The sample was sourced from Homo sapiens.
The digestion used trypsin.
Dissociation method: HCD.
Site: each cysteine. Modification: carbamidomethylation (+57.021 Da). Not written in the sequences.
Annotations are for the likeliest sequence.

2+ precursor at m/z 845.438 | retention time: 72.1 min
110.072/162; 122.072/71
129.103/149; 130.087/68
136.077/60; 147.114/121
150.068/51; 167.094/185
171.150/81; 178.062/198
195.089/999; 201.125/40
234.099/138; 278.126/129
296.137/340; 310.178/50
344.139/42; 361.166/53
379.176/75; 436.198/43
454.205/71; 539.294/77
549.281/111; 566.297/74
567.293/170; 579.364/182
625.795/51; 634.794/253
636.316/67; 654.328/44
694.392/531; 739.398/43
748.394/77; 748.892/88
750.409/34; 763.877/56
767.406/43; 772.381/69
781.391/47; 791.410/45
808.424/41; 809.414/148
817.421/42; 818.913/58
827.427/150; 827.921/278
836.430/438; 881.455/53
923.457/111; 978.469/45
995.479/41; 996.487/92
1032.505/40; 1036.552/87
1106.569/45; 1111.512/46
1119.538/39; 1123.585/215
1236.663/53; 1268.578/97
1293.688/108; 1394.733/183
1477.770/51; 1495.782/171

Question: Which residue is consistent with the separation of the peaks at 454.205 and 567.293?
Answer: The gap comes to 113.088. The residue that fits is leucine or isoleucine (L/I), residue mass 113.084.

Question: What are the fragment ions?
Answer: 147.114 = y1 | 310.178 = y2 | 579.364 = y4 | 694.392 = y5 | 809.414 = y6 | 923.457 = y7 | 1036.552 = y8 | 1123.585 = y9 | 1236.663 = y10 | 1293.688 = y11 | 1394.733 = y12 | 1495.782 = y13 | 748.394 = y13(2+) | 195.089 = b2 | 296.137 = b3 | 454.205 = b5 | 567.293 = b6 | 654.328 = b7 | 767.406 = b8 | 881.455 = b9 | 996.487 = b10 | 1111.512 = b11 | 772.381 = b14(2+) | 129.103 = y1-18 | 130.087 = y1-17 | 791.410 = y6-18 | 1106.569 = y9-17 | 1477.770 = y13-18 | 739.398 = y13-18(2+) | 808.424 = y14-17(2+) | 278.126 = b3-18 | 379.176 = b4-18 | 436.198 = b5-18 | 549.281 = b6-18 | 636.316 = b7-18 | 978.469 = b10-18 | 625.795 = b12-17(2+) | 763.877 = b14-17(2+) | 167.094 = a2 | 539.294 = a6 | 836.430 = p-18(2+) | 201.125 = int. LS | 110.072 = Imm-H | 136.077 = Imm-Y | 748.892 = y13(2+) isotope

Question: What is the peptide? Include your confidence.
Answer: GHTTGLSLNN(+0.98)DRLYK
How sure: 99%
Next best: -

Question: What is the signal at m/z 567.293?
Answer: The peak at m/z 567.293 comes from b6, that is, the first 6 residues (GHTTGL), charge 1+.

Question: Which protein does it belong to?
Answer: Microsomal triglyceride transfer protein large subunit (MTTP, P55157), residues 21 to 35.

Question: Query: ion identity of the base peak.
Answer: That peak, m/z 195.089, is b2: the first 2 residues (GH), charge 1+.